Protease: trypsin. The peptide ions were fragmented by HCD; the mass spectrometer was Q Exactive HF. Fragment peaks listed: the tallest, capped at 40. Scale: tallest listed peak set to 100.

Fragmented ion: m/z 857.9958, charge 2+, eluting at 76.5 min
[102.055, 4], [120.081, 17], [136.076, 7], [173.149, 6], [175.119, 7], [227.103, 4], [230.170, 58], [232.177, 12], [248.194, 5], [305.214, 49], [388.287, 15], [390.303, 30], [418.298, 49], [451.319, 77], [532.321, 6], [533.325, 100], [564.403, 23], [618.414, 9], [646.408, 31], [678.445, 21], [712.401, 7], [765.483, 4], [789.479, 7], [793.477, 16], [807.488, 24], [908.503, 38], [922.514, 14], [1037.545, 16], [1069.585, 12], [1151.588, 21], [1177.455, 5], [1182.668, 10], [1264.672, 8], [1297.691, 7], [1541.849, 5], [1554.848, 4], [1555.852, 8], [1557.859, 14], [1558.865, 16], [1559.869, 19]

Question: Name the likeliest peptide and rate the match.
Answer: [TMTpro]-IDIFDENLK[TMTpro] - 0.99

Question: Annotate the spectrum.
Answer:
451.32,y1
564.40,y2
678.45,y3
807.49,y4
922.51,y5
1069.59,y6
1182.67,y7
1297.69,y8
418.30,b1
533.33,b2
646.41,b3
793.48,b4
908.50,b5
1037.55,b6
1151.59,b7
1264.67,b8
789.48,y4-18
390.30,a1
618.41,a3
765.48,a4
102.06,immonium E
120.08,immonium F
305.21,intact tag

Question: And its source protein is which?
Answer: Peptide deformylase 1B, chloroplastic/mitochondrial (PDF1B, Q9FUZ2), residues 98 to 106 (not unique: other genes encoding it, 2).

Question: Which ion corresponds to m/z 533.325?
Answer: Identity of m/z 533.325: b2 - the first 2 residues (ID), charge 1+.